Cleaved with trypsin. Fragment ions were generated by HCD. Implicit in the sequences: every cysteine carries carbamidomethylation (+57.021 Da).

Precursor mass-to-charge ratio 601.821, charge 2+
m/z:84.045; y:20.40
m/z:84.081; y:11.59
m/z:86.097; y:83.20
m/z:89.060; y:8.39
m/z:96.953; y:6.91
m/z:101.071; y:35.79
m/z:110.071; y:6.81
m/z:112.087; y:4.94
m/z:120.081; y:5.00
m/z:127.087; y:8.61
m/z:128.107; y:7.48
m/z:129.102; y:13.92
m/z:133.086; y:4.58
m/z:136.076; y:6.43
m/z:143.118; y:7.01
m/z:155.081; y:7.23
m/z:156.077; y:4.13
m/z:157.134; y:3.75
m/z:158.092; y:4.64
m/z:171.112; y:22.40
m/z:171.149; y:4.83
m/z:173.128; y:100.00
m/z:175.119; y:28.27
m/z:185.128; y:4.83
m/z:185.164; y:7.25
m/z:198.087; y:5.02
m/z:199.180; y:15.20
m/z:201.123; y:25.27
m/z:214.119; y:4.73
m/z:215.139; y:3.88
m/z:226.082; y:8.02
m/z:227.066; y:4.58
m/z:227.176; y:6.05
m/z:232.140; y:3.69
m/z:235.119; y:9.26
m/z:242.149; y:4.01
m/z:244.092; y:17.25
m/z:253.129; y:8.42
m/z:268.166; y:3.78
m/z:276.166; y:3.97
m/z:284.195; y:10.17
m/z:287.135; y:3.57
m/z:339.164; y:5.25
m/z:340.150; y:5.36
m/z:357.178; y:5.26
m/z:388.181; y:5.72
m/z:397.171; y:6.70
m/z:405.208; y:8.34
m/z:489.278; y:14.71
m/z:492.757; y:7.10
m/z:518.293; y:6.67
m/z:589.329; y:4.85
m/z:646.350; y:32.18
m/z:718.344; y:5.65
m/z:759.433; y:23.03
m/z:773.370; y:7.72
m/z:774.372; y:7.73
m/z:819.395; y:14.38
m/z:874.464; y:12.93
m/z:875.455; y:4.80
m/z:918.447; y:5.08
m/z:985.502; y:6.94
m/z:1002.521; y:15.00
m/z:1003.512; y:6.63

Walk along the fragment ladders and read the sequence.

Neutral precursor mass: 1201.627 Da, from m/z 601.821 at charge 2+.

y ladder, starting at 19.018 for water plus a proton, read from the C-terminus:
y1 175.119: +156.101 = R
y3 405.208: +230.089 = a gap (could be E + T, or M + V, in either order)
y4 518.293: +113.085 = L/I
y5 589.329: +71.036 = A
y6 646.350: +57.021 = G
y7 759.433: +113.083 = L/I
y8 874.464: +115.031 = D
y9 1002.521: +128.057 = Q
Taking the last y ion from MH+ leaves 200.11 = a gap (could be L/I + S, or T + V, in either order)

Partial sequence: [200.11 Da]QDLGAL[230.089 Da]R. Mass does not tell L from I, so L stands for either.

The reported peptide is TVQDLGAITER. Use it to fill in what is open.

TV accounts for the 200.11 gap (calc. 200.116).
TE accounts for the 230.089 gap (calc. 230.090).
Total: 1201.630 Da calculated, 1201.627 Da from the precursor.

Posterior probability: 99%
Identified fragments:
Imm-E-H2O: 84.045
Imm-L/I: 86.097
Imm-Q: 101.071
Imm-R-NH3: 112.087
LG-CO internal: 143.118
AI-CO internal: 157.134
y1-NH3: 158.092
LG internal: 171.112
a2: 173.128
y1: 175.119
AI internal: 185.128
b2: 201.123
IT internal: 215.139
LGA internal: 242.149
QD internal: 244.092
y2-NH3: 287.135
QDL internal: 357.178
y3-NH3: 388.181
y3: 405.208
y9-H2O^2+: 492.757
y4: 518.293
y5: 589.329
y6: 646.350
y7: 759.433
y8: 874.464
y9-NH3: 985.502
y9: 1002.521